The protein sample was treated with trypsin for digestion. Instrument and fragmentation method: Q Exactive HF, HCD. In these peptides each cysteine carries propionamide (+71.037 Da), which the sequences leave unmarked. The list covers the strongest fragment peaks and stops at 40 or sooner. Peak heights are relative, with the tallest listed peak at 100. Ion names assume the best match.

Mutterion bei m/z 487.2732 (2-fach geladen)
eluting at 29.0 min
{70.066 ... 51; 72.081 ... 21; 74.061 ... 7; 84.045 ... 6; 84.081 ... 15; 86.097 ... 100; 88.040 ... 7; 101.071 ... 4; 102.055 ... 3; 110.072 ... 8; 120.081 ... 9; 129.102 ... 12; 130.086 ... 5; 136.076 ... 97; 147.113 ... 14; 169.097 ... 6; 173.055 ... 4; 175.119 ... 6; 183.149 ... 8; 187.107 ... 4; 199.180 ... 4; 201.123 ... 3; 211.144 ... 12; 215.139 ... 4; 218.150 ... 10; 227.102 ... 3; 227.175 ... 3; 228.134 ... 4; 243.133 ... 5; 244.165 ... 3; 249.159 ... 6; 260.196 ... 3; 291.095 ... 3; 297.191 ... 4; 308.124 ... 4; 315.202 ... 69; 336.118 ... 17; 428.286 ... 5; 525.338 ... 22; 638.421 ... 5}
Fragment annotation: 147.11 (y1+) | 218.15 (y2+) | 315.20 (y3+) | 428.29 (y4+) | 525.34 (y5+) | 638.42 (y6+) | 173.06 (b2+) | 336.12 (b3+) | 129.10 (y1-H2O+) | 130.09 (y1-NH3+) | 201.12 (y2-NH3+) | 297.19 (y3-H2O+) | 88.04 (a1+) | 308.12 (a3+) | 169.10 (internal-PA) | 183.15 (internal-IP-CO) | 211.14 (internal-IP) | 70.07 (imm P) | 84.08 (imm K-NH3) | 86.10 (imm L/I) | 136.08 (imm Y)
Proposed sequence: DGYIPLPAK
Confidence: 99%
Mods: none; Monoisotopic mass: 972.5280 Da; Intensity explained: 82%